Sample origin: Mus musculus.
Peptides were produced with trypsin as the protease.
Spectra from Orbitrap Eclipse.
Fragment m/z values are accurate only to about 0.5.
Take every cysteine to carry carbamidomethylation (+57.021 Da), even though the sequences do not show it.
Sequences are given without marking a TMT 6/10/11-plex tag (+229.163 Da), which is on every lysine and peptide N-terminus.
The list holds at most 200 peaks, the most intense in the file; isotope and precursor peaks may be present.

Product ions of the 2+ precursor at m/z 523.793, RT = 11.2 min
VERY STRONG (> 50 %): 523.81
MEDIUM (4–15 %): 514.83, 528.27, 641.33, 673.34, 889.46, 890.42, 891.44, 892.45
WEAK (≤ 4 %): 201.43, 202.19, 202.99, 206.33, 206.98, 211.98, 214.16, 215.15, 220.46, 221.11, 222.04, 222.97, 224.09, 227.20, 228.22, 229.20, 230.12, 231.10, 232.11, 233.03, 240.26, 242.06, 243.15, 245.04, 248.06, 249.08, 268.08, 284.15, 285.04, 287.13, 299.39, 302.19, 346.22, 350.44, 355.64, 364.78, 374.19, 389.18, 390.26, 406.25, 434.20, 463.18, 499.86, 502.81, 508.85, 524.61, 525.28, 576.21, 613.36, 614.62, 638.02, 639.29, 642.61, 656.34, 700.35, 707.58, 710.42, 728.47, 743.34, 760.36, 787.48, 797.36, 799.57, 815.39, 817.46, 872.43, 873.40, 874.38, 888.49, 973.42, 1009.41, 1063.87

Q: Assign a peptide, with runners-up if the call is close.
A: {"GSPGLSSGR": 0.99}

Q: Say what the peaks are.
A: 232.11 is y2; 406.25 is y4; 576.21 is y6; 673.34 is y7; 760.36 is y8; 287.13 is b1; 374.19 is b2; 528.27 is b4; 641.33 is b5; 728.47 is b6; 815.39 is b7; 872.43 is b8; 214.16 is y2-H2O; 215.15 is y2-NH3; 302.19 is y3-NH3; 389.18 is y4-NH3; 656.34 is y7-NH3; 710.42 is b6-H2O; 797.36 is b7-H2O; 346.22 is a2; 613.36 is a5; 700.35 is a6; 787.48 is a7; 514.83 is parent-H2O(2+); 390.26 is y4-NH3 M+1; 873.40 is b8 M+1

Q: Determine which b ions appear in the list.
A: b1, b2, b4, b5, b6, b7 and b8.

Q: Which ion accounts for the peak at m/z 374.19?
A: m/z: 374.19 | Ion: b2 | Description: the first 2 residues (GS), charge 1+

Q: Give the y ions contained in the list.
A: y2, y4, y6, y7 and y8.